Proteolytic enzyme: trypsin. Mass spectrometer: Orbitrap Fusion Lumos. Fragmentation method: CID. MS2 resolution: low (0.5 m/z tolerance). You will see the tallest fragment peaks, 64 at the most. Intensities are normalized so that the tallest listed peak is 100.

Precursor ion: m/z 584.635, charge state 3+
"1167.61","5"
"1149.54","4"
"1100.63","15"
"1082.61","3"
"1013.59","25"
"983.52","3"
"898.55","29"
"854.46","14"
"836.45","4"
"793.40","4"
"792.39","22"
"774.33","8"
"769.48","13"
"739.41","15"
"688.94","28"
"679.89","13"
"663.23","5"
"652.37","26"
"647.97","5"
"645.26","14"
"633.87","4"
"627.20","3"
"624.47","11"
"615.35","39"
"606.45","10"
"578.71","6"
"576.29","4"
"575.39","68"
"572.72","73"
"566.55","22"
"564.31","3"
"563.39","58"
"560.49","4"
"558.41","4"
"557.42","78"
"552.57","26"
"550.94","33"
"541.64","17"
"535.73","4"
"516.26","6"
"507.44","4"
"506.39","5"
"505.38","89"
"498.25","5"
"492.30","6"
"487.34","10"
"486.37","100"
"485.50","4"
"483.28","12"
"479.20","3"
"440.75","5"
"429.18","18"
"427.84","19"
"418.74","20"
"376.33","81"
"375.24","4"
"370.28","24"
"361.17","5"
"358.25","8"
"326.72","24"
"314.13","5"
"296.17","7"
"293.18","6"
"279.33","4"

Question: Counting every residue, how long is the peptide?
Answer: 11 amino acid residues.

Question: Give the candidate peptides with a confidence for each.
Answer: [TMT6plex]-QQVPSEDSM[Oxidation]EK[TMT6plex]
Probability correct: 99%

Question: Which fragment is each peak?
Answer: 326.72: y3 2+, 358.25: b1, 370.28: y4 2+, 376.33: y1, 418.74: y5-H2O 2+, 427.84: y5 2+, 440.75: b6-H2O 2+, 483.28: y6-H2O 2+, 486.37: b2, 492.30: y6 2+, 505.38: y2, 506.39: y2 M+1, 535.73: y7 2+, 550.94: b8 2+, 557.42: a3, 575.39: y8-H2O 2+, 615.35: b9-H2O 2+, 624.47: b9 2+, 633.87: y9 2+, 652.37: y3, 679.89: b10-H2O 2+, 688.94: b10 2+ or y10-H2O 2+, 739.41: y4, 769.48: b5, 836.45: y5-H2O, 854.46: y5, 898.55: b6, 983.52: y6, 1013.59: b7, 1082.61: b8-H2O, 1100.63: b8, 1149.54: y8-H2O, 1167.61: y8

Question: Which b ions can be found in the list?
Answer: b1, b2, b5, b6, b7, b8 and b9.

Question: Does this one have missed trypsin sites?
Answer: Zero.

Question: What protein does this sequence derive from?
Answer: Kinesin-like protein KIF20A (KIF20A, O95235), residues 54 to 64.

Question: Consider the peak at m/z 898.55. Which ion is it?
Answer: m/z 898.55 is due to b6, that is, the first 6 residues (QQVPSE), charge 1+.